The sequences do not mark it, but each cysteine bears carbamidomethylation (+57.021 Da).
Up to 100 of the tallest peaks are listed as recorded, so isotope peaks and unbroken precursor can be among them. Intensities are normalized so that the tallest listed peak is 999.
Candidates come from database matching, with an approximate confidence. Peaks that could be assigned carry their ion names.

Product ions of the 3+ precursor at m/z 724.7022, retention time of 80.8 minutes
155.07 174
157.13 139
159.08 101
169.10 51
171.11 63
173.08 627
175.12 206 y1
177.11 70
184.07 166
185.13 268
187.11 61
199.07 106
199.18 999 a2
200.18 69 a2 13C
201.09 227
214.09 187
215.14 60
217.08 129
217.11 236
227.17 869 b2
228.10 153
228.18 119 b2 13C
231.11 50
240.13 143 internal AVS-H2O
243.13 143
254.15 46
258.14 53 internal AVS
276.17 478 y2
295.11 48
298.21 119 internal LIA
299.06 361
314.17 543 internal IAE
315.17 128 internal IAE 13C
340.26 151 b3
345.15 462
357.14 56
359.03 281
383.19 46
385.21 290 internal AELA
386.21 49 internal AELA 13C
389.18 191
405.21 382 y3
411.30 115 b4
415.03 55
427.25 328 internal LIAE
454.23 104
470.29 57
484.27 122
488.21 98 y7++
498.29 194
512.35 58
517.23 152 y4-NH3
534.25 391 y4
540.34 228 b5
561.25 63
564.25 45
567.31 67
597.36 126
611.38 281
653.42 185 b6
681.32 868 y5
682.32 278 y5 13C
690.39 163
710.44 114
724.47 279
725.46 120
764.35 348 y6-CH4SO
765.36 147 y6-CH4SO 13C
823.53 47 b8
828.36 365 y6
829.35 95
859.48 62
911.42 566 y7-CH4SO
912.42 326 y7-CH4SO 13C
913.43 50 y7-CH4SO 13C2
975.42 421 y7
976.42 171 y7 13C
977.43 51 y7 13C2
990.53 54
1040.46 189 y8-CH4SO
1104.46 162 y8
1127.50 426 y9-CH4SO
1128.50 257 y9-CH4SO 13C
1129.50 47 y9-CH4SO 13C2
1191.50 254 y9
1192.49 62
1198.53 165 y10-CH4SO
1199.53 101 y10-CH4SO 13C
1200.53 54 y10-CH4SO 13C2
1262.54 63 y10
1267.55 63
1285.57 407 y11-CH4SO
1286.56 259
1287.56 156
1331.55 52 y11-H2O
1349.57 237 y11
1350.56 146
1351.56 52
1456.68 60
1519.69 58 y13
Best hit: LLIAELAVSASEFM(+15.99)FEETR
Posterior probability: 99%
Formula: C97H154N22O32S
Observed mass: 2171.085 Da

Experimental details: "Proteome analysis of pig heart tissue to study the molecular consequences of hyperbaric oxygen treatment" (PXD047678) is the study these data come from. The sample originates from Sus scrofa domesticus. Heart tissue minced, Triton X-100 extraction into pellet (myofilaments) and supernatant, SDS solubilisation, FASP digestion, C18/SCX stage-tip fractionation; nanoLC-MS/MS on Q Exactive, C18 column, data-dependent acquisition, positive mode. Experimental condition: material: heart tissue (left ventricle); treatment: control (normobaric ventilation); extract: Triton X-100 insoluble pellet (myofilaments). The enzyme used for digestion was trypsin. Instrument: Q Exactive; fragmentation: HCD.